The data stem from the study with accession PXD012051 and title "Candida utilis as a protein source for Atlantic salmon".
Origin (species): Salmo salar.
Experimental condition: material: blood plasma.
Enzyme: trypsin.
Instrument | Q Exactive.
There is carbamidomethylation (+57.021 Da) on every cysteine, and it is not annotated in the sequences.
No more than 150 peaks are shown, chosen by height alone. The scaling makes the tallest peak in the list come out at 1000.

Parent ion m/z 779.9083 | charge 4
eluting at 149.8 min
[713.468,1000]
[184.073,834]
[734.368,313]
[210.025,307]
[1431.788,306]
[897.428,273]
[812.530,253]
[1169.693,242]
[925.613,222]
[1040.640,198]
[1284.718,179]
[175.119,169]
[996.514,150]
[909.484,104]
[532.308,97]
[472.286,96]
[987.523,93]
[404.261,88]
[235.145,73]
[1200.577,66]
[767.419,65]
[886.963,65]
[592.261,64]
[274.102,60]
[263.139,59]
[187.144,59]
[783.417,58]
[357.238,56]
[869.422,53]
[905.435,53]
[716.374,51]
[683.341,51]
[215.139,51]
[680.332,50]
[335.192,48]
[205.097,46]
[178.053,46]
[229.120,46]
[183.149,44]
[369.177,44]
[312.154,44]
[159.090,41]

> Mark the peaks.
y1 = 175.119, y3 = 404.261, y6 = 713.468, y6++ = 357.238, y7 = 812.530, y8 = 925.613, y9 = 1040.640, y10 = 1169.693, y11 = 1284.718, y12 = 1431.788, y16++ = 909.484, y18++ = 987.523, b6 = 734.368, b7 = 897.428, b8 = 996.514, b10 = 1200.577, b6-H2O = 716.374, int. FG = 205.097, int. LD = 229.120, int. VY-CO = 235.145, int. VY = 263.139, int. GSE = 274.102

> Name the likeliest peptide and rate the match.
  DKYLDVYVFGVGSEIFDEDIVPLVTKR: 99%